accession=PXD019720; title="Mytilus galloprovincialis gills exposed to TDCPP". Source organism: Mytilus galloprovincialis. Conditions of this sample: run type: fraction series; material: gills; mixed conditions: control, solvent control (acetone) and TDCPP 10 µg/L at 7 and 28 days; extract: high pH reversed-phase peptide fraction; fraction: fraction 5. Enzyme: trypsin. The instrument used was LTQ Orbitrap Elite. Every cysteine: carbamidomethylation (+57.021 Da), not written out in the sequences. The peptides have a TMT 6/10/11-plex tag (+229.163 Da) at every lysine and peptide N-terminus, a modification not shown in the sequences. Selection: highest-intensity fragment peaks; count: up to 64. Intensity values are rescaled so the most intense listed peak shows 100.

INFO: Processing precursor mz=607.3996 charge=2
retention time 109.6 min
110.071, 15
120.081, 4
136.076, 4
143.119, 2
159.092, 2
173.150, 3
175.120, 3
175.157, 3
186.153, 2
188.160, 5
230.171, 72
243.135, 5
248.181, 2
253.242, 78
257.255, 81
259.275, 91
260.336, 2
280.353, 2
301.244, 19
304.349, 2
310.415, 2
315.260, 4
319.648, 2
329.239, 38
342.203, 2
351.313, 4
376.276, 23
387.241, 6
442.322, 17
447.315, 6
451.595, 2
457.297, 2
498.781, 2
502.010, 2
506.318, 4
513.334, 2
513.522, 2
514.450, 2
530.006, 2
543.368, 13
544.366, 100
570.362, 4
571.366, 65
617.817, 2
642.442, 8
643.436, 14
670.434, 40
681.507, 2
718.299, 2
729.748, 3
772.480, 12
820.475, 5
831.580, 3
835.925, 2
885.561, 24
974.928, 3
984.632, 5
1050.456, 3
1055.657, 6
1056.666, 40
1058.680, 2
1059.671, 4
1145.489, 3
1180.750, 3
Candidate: VIEVPAK
Est. probability: 99%
Mods: only the fixed ones
Elemental formula: C51[13C]8H102N10[15N]2O14
Mass error: -0.1 ppm
Cleavages seen: 6 of 6
Precursor neutral mass: 1212.785 Da
Order not fixed by the main ion series: none
Ion assignments: tag ion 230.171, internal IE 243.135, a1 301.244, b1 329.239, internal IEV 342.203, y1 376.276, b2 442.322, y2 447.315, a3 543.368, y3 544.366, b3 571.366, a4 642.442, y4 643.436, b4 670.434, y5 772.480, y6 885.561